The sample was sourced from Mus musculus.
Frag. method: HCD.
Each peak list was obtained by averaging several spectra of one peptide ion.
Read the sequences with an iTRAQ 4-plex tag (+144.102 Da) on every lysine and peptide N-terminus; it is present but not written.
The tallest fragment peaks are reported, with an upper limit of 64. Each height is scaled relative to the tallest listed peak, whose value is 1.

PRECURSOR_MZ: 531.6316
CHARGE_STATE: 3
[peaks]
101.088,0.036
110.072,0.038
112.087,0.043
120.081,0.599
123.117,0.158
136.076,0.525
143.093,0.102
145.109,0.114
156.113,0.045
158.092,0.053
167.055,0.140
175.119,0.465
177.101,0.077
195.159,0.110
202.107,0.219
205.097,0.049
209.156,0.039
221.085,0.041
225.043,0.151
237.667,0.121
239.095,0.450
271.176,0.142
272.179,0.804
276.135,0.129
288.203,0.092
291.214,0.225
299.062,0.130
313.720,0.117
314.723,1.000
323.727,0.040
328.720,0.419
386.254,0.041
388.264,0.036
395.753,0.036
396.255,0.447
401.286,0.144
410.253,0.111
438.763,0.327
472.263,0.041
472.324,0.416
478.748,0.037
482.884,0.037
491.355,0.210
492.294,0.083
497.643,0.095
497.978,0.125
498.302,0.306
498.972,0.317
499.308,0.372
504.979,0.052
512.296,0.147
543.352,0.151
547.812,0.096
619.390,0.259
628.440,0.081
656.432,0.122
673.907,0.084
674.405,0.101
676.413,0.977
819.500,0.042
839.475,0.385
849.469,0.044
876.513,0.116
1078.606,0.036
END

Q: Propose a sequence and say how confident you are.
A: KGS(+79.97)LYGFALLR (secure)

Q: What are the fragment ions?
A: 112.087 [imm. R-NH3] | 120.081 [imm. F] | 136.076 [imm. Y] | 145.109 [tag ion] | 158.092 [y1-NH3] | 175.119 [y1] | 177.101 [internal-GF-CO] | 205.097 [internal-GF] | 209.156 [b1(2+)] | 237.667 [b2(2+)] | 271.176 [y2-NH3] | 272.179 [b3-H3PO4(2+)] | 276.135 [internal-GFA] | 288.203 [y2] | 328.720 [b4-H3PO4(2+)] | 401.286 [y3] | 410.253 [b5-H3PO4(2+)] | 438.763 [b6-H3PO4(2+)] | 472.324 [y4] | 478.748 [b6-H2O(2+)] | 498.972 [p-H3PO4(3+)] | 499.308 [p-H3PO4(3+) 13C] | 512.296 [b7-H3PO4(2+)] | 543.352 [b3-H3PO4] | 547.812 [b8-H3PO4(2+)] | 619.390 [y5] | 656.432 [b4-H3PO4] | 676.413 [y6] | 819.500 [b5-H3PO4] | 839.475 [y7] | 876.513 [b6-H3PO4] | 1078.606 [y10-H3PO4]

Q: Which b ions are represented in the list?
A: b1 and b2.